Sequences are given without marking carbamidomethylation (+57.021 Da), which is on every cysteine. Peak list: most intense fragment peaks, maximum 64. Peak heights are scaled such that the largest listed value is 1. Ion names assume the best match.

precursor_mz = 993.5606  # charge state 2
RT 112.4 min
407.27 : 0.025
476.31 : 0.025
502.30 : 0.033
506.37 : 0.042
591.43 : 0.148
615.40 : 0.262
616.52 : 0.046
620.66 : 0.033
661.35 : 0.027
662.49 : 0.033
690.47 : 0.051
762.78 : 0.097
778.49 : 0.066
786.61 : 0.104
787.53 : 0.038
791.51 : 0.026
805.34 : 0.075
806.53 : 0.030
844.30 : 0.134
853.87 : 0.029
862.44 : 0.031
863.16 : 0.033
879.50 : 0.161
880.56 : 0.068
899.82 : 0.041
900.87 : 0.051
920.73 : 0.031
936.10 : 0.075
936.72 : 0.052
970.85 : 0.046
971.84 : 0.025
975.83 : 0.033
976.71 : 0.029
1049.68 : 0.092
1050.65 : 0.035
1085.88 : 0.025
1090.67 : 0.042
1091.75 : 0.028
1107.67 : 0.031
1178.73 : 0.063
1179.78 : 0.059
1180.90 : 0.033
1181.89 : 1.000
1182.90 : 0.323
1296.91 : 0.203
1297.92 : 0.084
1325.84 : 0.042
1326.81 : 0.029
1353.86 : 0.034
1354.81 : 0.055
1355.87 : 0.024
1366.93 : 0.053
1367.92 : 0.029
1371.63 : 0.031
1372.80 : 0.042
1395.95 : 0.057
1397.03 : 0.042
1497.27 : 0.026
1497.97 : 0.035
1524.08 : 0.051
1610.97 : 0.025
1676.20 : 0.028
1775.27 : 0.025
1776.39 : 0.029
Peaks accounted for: {"502.30": "b5-H2O", "506.37": "y5-NH3", "591.43": "b6", "620.66": "y6", "662.49": "a7", "690.47": "b7", "762.78": "y15++", "786.61": "y7", "844.30": "y16++", "899.82": "y8", "970.85": "y9", "971.84": "y9 M+1", "1181.89": "y11", "1182.90": "y11 M+1", "1296.91": "y12", "1297.92": "y12 M+1", "1366.93": "b13", "1367.92": "b13 M+1", "1395.95": "y13", "1397.03": "y13 M+1", "1524.08": "y15"}
Matches:
1. DALYGAVDPNAIR[+10.0083]PLVVGK[+8.0142]: very high, 99%
Modifications: a heavy SILAC label on R13 and a heavy SILAC label on K19
Formula: C77[13C]12H146N18[15N]6O26
Monoisotopic mass: 1985.1065 Da
Intensity explained: 56%
Backbone bonds with an ion: 9 of 18
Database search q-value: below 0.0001
Source protein: Amidophosphoribosyltransferase (purF, P65831)
Protein positions: 176-194

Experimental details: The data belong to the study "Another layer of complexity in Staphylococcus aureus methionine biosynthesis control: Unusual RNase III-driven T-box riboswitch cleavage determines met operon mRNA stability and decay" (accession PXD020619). The sample was prepared from Staphylococcus aureus subsp. aureus str. Newman. Proteins were cut into peptides with trypsin. Fragmentation = CID. Fragment tolerance: 0.5 m/z.